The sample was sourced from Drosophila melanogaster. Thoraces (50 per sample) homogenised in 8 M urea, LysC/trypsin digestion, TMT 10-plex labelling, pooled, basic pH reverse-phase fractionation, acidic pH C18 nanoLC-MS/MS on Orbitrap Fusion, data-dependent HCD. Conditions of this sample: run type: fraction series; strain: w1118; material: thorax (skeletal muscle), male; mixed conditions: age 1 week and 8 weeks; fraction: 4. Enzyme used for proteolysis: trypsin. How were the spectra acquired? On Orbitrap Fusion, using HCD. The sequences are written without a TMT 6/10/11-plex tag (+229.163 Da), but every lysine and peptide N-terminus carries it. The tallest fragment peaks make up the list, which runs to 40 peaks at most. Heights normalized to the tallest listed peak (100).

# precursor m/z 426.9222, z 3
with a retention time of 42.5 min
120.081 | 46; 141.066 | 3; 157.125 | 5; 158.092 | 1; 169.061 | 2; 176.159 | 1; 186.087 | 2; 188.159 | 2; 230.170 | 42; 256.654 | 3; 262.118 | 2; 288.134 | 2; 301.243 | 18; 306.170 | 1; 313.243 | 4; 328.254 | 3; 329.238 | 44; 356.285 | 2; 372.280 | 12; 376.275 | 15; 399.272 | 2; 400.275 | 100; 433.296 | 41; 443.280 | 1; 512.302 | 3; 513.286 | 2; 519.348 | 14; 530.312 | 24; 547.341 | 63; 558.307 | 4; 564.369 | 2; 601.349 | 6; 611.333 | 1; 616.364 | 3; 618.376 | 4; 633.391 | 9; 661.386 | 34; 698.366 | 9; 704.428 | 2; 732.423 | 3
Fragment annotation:
m/z 376.275: y1
m/z 433.296: y2
m/z 618.376: y4
m/z 329.238: b1
m/z 400.275: b2
m/z 547.341: b3
m/z 661.386: b4
m/z 732.423: b5
m/z 530.312: y3-NH3
m/z 601.349: y4-NH3
m/z 301.243: a1
m/z 372.280: a2
m/z 519.348: a3
m/z 633.391: a4
m/z 704.428: a5
m/z 158.092: internal-NA-CO
m/z 186.087: internal-NA
m/z 262.118: internal-FN
m/z 120.081: imm F
m/z 230.170: cleaved tag
Putative IDs:
1) VAFNANGK | firm
Modified residues: only the fixed ones
Elemental formula: C52[13C]8H97N13[15N]2O15
Theoretical neutral mass: 1277.7498 Da
Backbone bonds with an ion: 7 of 7
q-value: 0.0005
Protein match: Apolipophorins (apolpp, Q9V496)